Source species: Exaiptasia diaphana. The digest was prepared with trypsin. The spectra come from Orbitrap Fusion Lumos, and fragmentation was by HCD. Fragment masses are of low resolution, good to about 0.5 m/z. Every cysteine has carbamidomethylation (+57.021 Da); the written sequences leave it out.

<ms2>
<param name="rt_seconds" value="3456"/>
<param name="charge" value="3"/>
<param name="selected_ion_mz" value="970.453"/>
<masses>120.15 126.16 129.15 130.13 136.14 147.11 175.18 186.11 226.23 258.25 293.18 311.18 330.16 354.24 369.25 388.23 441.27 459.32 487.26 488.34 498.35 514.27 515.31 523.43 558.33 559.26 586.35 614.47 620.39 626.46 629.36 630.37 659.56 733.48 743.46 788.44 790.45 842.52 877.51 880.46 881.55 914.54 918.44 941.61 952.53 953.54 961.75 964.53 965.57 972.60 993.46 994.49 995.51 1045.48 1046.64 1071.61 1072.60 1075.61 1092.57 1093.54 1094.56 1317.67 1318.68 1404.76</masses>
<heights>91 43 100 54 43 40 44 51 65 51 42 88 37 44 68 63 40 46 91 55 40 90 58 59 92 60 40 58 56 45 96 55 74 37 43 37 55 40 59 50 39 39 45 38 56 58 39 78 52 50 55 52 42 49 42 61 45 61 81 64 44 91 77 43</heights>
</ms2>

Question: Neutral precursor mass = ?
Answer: 2908.337 Da, the result of (m/z minus 1.00728) times 3.

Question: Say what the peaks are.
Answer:
| m/z | ion |
|---|---|
| 147.11 | y(1)+ +K |
| 620.39 | y(5)+ |
| 733.48 | y(6)+ +L |
| 790.45 | y(7)+ +G |
| 877.51 | y(8)+ +S |
| 964.53 | y(9)+ +S |
| 1092.57 | y(10)+ +Q |
| 659.56 | y(12)++ +PQ |
| 1404.76 | y(13)+ +S |
| 586.35 | b(4)+ |
| 788.44 | b(6)+ +SD |
| 459.32 | b(7)++ +E |
| 1045.48 | b(8)+ +Q |
| 523.43 | b(8)++ |
| 129.15 | y(1)-H2O+ |
| 1317.67 | y(12)+ or y(23)++ |
| 120.15 | immonium F |
| 136.14 | immonium Y |
| 965.57 | y(9)+ isotope |
| 1093.54 | y(10)+ isotope |

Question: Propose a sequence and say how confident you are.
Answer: M(ox)KYFSDEQLSFLSPQQSSGLTDEQK (confident)

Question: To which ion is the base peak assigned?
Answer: You are looking at y(1)-H2O+ at m/z 129.15, which corresponds to the last residue (K), charge 1+ after loss of water.

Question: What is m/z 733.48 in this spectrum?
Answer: That's y(6)+ at m/z 733.48, in other words the last 6 residues (LTDEQK), charge 1+.

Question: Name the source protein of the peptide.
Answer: WAP domain-containing protein (A0A913XG69), residues 1144 to 1168.

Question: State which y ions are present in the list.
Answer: y1, y5, y6, y7, y8, y9, y10, y12 and y13.